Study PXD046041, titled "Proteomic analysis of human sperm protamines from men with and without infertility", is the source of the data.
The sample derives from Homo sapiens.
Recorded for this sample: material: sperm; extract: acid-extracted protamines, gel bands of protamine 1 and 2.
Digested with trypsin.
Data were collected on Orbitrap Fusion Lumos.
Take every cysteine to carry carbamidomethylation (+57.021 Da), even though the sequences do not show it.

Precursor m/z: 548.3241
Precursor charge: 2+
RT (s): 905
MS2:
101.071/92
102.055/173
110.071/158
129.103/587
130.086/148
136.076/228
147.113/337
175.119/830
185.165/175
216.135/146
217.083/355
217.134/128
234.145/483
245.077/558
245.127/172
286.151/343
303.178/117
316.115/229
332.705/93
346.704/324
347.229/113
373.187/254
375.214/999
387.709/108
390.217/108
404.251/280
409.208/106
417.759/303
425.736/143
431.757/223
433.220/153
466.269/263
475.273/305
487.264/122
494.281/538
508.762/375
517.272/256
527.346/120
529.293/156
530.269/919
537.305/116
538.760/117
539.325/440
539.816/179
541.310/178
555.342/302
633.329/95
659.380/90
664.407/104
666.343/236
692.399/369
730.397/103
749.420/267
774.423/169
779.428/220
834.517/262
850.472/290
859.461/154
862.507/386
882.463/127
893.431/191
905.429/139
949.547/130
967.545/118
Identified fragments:
110.071 → H immonium
129.103 → y1-H2O
130.086 → y1-NH3
147.113 → y1
216.135 → y2-H2O
234.145 → y2
346.704 → b5^2+
347.229 → y3
375.214 → b6^2+
404.251 → y4
431.757 → b7^2+
466.269 → b8-H2O^2+
475.273 → b8^2+
527.346 → a4
539.325 → precursor-H2O^2+
539.816 → precursor-NH3^2+
541.310 → y5
555.342 → b4
664.407 → a5
692.399 → b5
749.420 → b6
834.517 → a7
862.507 → b7
949.547 → b8
Sequences that fit:
  RLWVHGLSK, high, 99%
Mods: none
Monoisotopic mass: 1094.6349 Da
Explained intensity: 44%
Cleavages seen: 5 of 8
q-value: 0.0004